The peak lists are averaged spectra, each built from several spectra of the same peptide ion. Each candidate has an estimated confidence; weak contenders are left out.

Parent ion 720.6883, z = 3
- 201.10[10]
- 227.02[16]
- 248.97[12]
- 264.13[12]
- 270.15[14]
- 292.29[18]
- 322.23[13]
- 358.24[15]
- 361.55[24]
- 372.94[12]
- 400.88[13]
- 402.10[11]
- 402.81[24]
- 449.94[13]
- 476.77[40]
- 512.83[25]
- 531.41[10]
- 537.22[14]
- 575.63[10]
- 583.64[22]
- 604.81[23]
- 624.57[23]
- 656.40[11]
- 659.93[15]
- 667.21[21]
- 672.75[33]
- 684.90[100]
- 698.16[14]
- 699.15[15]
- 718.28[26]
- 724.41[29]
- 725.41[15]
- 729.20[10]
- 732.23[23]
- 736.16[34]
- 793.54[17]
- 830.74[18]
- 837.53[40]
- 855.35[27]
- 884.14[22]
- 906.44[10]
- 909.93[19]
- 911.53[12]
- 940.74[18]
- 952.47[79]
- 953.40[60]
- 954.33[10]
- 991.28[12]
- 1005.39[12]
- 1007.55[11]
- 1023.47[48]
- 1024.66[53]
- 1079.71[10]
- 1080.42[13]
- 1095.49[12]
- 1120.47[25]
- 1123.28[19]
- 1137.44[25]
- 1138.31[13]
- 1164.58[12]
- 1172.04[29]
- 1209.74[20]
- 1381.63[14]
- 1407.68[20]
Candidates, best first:
1. KYMLSLTWNAPMEAFTEK (confidence 99%)
Elemental formula: C99H150N22O28S2 | Organism: Escherichia coli | Residues whose order the peaks leave open: K1-Y2, M3-L6, W8-A10, E13-K18
Peak assignments:
- 201.10[10] "?"
- 227.02[16] "?"
- 248.97[12] "?"
- 264.13[12] "a2"
- 270.15[14] "?"
- 292.29[18] "b2"
- 322.23[13] "?"
- 358.24[15] "?"
- 361.55[24] "?"
- 372.94[12] "?"
- 400.88[13] "?"
- 402.10[11] "?"
- 402.81[24] "?"
- 449.94[13] "?"
- 476.77[40] "y8 2+"
- 512.83[25] "?"
- 531.41[10] "?"
- 537.22[14] "?"
- 575.63[10] "?"
- 583.64[22] "?"
- 604.81[23] "b10 2+"
- 624.57[23] "?"
- 656.40[11] "?"
- 659.93[15] "?"
- 667.21[21] "?"
- 672.75[33] "?"
- 684.90[100] "?"
- 698.16[14] "?"
- 699.15[15] "?"
- 718.28[26] "b6-H2O"
- 724.41[29] "y6"
- 725.41[15] "y6 13C"
- 729.20[10] "?"
- 732.23[23] "?"
- 736.16[34] "b6"
- 793.54[17] "?"
- 830.74[18] "?"
- 837.53[40] "b7"
- 855.35[27] "y7"
- 884.14[22] "?"
- 906.44[10] "?"
- 909.93[19] "?"
- 911.53[12] "?"
- 940.74[18] "?"
- 952.47[79] "y8"
- 953.40[60] "y8 13C"
- 954.33[10] "?"
- 991.28[12] "?"
- 1005.39[12] "b8-H2O or y9-H2O"
- 1007.55[11] "b17 2+ or y17-H2O 2+"
- 1023.47[48] "y9 or b8"
- 1024.66[53] "?"
- 1079.71[10] "?"
- 1080.42[13] "?"
- 1095.49[12] "?"
- 1120.47[25] "y10-NH3 or b9-NH3"
- 1123.28[19] "?"
- 1137.44[25] "y10 or b9"
- 1138.31[13] "?"
- 1164.58[12] "?"
- 1172.04[29] "?"
- 1209.74[20] "?"
- 1381.63[14] "?"
- 1407.68[20] "?"

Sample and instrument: The biological source of the sample is Escherichia coli. The method of fragmentation was HCD. The fragment scans are low resolution (about ±0.5 m/z).